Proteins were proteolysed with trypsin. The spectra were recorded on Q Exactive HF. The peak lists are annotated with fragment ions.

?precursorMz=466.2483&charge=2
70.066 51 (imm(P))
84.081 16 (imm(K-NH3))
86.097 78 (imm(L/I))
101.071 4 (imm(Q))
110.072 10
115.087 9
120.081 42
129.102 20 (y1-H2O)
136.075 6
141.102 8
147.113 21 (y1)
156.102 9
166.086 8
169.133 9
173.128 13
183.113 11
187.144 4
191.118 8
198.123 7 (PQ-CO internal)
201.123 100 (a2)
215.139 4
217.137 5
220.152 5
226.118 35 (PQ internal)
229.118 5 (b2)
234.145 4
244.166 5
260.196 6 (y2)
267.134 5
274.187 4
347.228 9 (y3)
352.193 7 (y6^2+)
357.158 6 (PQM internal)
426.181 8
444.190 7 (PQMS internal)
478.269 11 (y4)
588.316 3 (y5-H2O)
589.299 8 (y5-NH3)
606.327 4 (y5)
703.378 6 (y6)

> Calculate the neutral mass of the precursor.
A neutral mass of 930.482 Da follows from (m/z − 1.00728) × 2.

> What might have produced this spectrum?
DLPQMSLK
Confidence in the match: 0.99